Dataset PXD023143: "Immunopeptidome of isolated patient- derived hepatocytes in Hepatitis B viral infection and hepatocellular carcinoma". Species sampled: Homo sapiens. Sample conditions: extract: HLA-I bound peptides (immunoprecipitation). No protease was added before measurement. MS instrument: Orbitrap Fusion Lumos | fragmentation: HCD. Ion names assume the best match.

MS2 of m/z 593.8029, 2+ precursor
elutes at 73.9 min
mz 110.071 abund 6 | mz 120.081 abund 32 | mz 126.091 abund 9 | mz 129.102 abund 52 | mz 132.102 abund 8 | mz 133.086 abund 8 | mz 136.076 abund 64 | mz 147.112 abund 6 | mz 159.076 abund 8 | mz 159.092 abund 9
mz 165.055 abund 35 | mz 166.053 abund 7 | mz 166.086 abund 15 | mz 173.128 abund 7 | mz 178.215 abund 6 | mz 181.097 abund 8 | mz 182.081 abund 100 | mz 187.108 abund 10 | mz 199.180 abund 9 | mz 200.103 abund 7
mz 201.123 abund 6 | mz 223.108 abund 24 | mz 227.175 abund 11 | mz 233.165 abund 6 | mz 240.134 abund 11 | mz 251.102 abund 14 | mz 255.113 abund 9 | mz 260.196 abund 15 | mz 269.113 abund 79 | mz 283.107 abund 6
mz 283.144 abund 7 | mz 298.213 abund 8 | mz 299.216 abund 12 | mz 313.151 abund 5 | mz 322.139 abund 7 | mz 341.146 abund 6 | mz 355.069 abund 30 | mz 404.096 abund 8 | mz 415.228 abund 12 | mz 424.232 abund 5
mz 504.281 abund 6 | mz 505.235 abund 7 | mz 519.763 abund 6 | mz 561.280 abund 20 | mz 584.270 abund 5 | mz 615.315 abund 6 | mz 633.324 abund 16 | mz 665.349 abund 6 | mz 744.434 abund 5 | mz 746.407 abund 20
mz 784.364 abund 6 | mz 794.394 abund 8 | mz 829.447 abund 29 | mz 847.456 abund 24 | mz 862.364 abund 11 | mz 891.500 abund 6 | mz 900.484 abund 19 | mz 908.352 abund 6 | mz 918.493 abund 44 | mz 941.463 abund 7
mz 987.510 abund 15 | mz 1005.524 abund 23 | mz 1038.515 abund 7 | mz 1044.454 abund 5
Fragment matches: y1 at 182.08; y2 at 269.11; immonium Y at 136.08; b8 at 918.49; immonium F at 120.08; b7-H2O at 829.45; b7 at 847.46; b9 at 1005.52; b6 at 746.41; b8-H2O at 900.48; b5 at 633.32; b9-H2O at 987.51; y2-H2O at 251.10; b7-H2O^2+ at 415.23; internal-AS at 159.08; y3-H2O at 322.14; b5-H2O at 615.32; b4 at 504.28; b7^2+ at 424.23
Assignment: KLFDELTASY (prob. 0.99)
Error: -0.4 ppm
Share of listed intensity explained: 53%
Cleavages seen: 6 of 9
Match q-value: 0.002
Protein: Serine/threonine-protein phosphatase 2A 56 kDa regulatory subunit beta isoform (PPP2R5B, Q15173)
Organism: Homo sapiens
Precursor neutral mass: 1185.591 Da
Apparently also in the isolation window: M(+15.99)PFEEFEKL, charge 2, m/z 593.28; its peaks: y1 at 132.10; y2 at 260.20; y5 at 665.35; y6 at 794.39; y7 at 941.46; y8 at 1038.52